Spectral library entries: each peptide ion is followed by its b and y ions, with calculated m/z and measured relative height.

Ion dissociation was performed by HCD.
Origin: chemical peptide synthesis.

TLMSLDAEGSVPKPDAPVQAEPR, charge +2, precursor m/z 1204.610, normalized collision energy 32
(175.119 : 5) <y_1>
(215.139 : 14) <b_2>
(272.172 : 32) <y_2>
(346.180 : 4) <b_3>
(401.214 : 3) <y_3>
(433.212 : 6) <b_4>
(472.251 : 3) <y_4>
(546.296 : 2) <b_5>
(600.310 : 3) <y_5>
(652.852 : 6) <y_12++>
(661.323 : 7) <b_6>
(732.360 : 2) <b_7>
(774.412 : 4) <y_15++>
(796.431 : 17) <y_7>
(861.402 : 4) <b_8>
(867.468 : 59) <y_8>
(874.452 : 12) <y_17++>
(918.424 : 3) <b_9>
(931.966 : 3) <y_18++>
(982.495 : 3) <y_9>
(1005.456 : 2) <b_10>
(1032.024 : 4) <y_20++>
(1079.548 : 51) <y_10>
(1097.544 : 6) <y_21++>
(1207.643 : 4) <y_11>
(1304.696 : 100) <y_12>
(1403.764 : 6) <y_13>
(1490.796 : 5) <y_14>
(1541.752 : 5) <b_15>
(1547.818 : 14) <y_15>
(1676.860 : 6) <y_16>
(1747.897 : 4) <y_17>
(1862.924 : 4) <y_18>

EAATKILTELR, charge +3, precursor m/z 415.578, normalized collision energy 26
(175.119 : 5) <y_1>
(201.087 : 3) <b_2>
(259.650 : 8) <y_4++>
(288.203 : 28) <y_2>
(316.192 : 3) <y_5++>
(417.246 : 31) <y_3>
(436.782 : 18) <y_7++>
(487.306 : 20) <y_8++>
(501.267 : 1) <b_5>
(518.293 : 100) <y_4>
(522.824 : 37) <y_9++>
(558.343 : 9) <y_10++>
(614.351 : 3) <b_6>
(631.377 : 32) <y_5>
(727.435 : 2) <b_7>
(744.461 : 18) <y_6>
(872.556 : 2) <y_7>

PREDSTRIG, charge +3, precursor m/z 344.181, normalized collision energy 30
(127.584 : 6) <b_2++>
(189.123 : 11) <y_2>
(192.106 : 13) <b_3++>
(249.619 : 96) <b_4++>
(254.161 : 58) <b_2>
(293.135 : 4) <b_5++>
(345.224 : 53) <y_3>
(383.204 : 14) <b_3>
(421.709 : 25) <b_7++>
(446.272 : 100) <y_4>
(467.241 : 98) <y_8++>
(498.231 : 42) <b_4>
(533.304 : 78) <y_5>
(585.263 : 14) <b_5>
(648.331 : 14) <y_6>
(686.310 : 4) <b_6>
(777.374 : 9) <y_7>

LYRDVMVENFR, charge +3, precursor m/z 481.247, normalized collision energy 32
(175.119 : 16) <y_1>
(217.132 : 1) <b_3++>
(274.645 : 10) <b_4++>
(322.187 : 8) <y_2>
(332.674 : 1) <y_5++>
(433.256 : 3) <b_3>
(436.230 : 38) <y_3>
(548.283 : 36) <b_4>
(565.273 : 100) <y_4>
(583.293 : 9) <y_9++>
(647.351 : 55) <b_5>
(664.341 : 73) <y_5>
(664.824 : 28) <y_10++>
(778.392 : 63) <b_6>
(795.382 : 10) <y_6>
(877.460 : 8) <b_7>
(1006.503 : 2) <b_8>

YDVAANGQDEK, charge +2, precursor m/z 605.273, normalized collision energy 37
(147.113 : 8) <y_1>
(276.155 : 18) <y_2>
(279.098 : 100) <b_2>
(378.166 : 18) <b_3>
(391.182 : 19) <y_3>
(449.203 : 2) <b_4>
(519.241 : 6) <y_4>
(520.240 : 2) <b_5>
(576.262 : 28) <y_5>
(690.305 : 30) <y_6>
(691.305 : 8) <b_7>
(761.342 : 46) <y_7>
(832.380 : 52) <y_8>
(931.448 : 17) <y_9>
(1046.475 : 9) <y_10>

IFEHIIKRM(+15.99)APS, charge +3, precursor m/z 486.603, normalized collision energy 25
(106.050 : 1) <y_1>
(203.103 : 7) <y_2>
(261.160 : 10) <b_2>
(390.202 : 1) <b_3>
(409.731 : 2) <y_7++>
(466.273 : 4) <y_8++>
(527.261 : 2) <b_4>
(534.803 : 16) <y_9++>
(577.276 : 2) <y_5>
(599.324 : 65) <y_10++>
(628.353 : 4) <b_10++>
(640.345 : 2) <b_5>
(672.858 : 100) <y_11++>
(705.371 : 2) <y_6>
(818.455 : 2) <y_7>
(931.539 : 1) <y_8>

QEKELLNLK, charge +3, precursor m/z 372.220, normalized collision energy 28
(147.113 : 54) <y_1>
(244.166 : 7) <y_4++>
(258.108 : 2) <b_2>
(260.197 : 43) <y_2>
(300.708 : 2) <y_5++>
(314.669 : 1) <b_5++>
(374.240 : 100) <y_3>
(386.203 : 2) <b_3>
(429.276 : 8) <y_7++>
(487.324 : 78) <y_4>
(493.798 : 2) <y_8++>
(515.246 : 5) <b_4>
(600.408 : 18) <y_5>
(628.330 : 4) <b_5>
(729.451 : 10) <y_6>

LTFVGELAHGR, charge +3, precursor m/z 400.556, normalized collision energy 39
(175.119 : 31) <y_1>
(185.103 : 14) <y_3++>
(215.139 : 16) <b_2>
(220.622 : 7) <y_4++>
(232.140 : 29) <y_2>
(277.164 : 8) <y_5++>
(341.685 : 1) <y_6++>
(369.199 : 41) <y_3>
(370.196 : 14) <y_7++>
(419.730 : 3) <y_8++>
(440.236 : 59) <y_4>
(553.320 : 52) <y_5>
(682.363 : 12) <y_6>
(739.385 : 100) <y_7>
(838.453 : 26) <y_8>

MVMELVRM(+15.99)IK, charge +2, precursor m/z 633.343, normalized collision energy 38
(147.113 : 63) <y_1>
(231.116 : 100) <b_2>
(260.197 : 43) <y_2>
(362.157 : 6) <b_3>
(407.232 : 7) <y_3>
(491.199 : 7) <b_4>
(518.288 : 19) <y_8++>
(563.333 : 15) <y_4>
(567.822 : 9) <y_9++>
(662.402 : 11) <y_5>
(775.486 : 24) <y_6>
(859.453 : 9) <b_7>
(904.528 : 33) <y_7>
(1035.569 : 46) <y_8>
(1134.637 : 7) <y_9>

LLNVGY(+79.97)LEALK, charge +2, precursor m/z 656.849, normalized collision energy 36
(147.113 : 14) <y_1>
(227.175 : 51) <b_2>
(260.197 : 11) <y_2>
(331.234 : 25) <y_3>
(341.218 : 39) <b_3>
(440.287 : 1) <b_4>
(460.277 : 18) <y_4>
(486.744 : 5) <y_8++>
(573.361 : 17) <y_5>
(740.338 : 1) <b_6>
(816.390 : 11) <y_6>
(873.412 : 100) <y_7>
(972.480 : 30) <y_8>
(982.465 : 9) <b_8>
(1086.523 : 34) <y_9>
(1199.607 : 3) <y_10>

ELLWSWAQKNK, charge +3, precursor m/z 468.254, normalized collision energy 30
(147.113 : 14) <y_1>
(243.134 : 11) <b_2>
(261.156 : 12) <y_2>
(387.716 : 15) <y_6++>
(389.251 : 10) <y_3>
(431.233 : 77) <y_7++>
(517.309 : 11) <y_4>
(524.272 : 100) <y_8++>
(571.803 : 2) <b_9++>
(580.814 : 33) <y_9++>
(588.346 : 44) <y_5>
(774.426 : 27) <y_6>
(861.458 : 45) <y_7>
(1047.537 : 1) <y_8>